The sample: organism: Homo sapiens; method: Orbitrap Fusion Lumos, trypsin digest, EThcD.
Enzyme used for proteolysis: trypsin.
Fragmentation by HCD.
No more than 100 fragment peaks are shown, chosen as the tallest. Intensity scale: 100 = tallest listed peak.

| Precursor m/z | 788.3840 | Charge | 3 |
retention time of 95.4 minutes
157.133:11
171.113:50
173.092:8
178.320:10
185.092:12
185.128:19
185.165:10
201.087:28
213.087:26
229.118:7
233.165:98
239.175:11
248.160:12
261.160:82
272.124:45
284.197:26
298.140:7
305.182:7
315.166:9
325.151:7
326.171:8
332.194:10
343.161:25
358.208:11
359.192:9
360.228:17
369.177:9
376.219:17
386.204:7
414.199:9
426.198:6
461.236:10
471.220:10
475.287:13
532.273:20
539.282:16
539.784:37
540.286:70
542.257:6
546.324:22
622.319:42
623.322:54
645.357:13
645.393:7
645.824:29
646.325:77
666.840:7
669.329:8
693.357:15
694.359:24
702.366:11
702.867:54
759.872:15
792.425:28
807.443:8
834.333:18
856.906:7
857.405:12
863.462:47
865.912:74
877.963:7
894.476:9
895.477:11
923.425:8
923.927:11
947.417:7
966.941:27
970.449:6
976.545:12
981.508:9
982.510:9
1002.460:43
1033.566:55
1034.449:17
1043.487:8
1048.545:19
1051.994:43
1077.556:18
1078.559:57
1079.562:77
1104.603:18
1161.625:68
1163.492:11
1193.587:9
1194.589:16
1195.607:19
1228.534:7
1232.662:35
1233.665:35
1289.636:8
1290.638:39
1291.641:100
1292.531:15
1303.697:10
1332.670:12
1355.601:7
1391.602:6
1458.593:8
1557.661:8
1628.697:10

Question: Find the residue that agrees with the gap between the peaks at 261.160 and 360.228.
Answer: Spacing 99.068 -> valine (V), residue mass 99.068.

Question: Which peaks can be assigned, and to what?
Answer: {"a(2)": 233.165, "y(2)": 248.160, "b(2)": 261.160, "LVA internal": 284.197, "y(3)-H2O": 358.208, "y(3)-NH3": 359.192, "b(3)": 360.228, "y(3)": 376.219, "y(4)": 475.287, "y(5)": 546.324, "y(6)": 645.393, "y(12)++": 666.840, "y(14)++": 759.872, "y(16)-H2O++": 856.906, "y(16)-NH3++": 857.405, "y(8)": 863.462, "y(16)++": 865.912, "y(17)++": 923.425, "y(17)++ 13C": 923.927, "y(18)++": 966.941, "y(19)++": 1002.460, "y(20)-NH3++": 1043.487, "y(10)": 1048.545, "y(20)++": 1051.994, "y(11)": 1195.607, "y(12)": 1332.670}

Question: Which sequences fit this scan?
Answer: FLVASDPDGEHFANSMVAVQTK - confident
Likely also present: AEAAAGAGLAFLAENAK (2+, m/z 787.92): b(2) 201.087, b(3) 272.124, y(3) 332.194, b(4) 343.161, b(5) 414.199, y(4) 461.236, b(6) 471.220, y(5) 532.273, b(7) 542.257, y(6) 645.357, y(7) 792.425, y(9) 976.545, y(10) 1033.566, y(11) 1104.603, y(12) 1161.625, y(13) 1232.662, y(14) 1303.697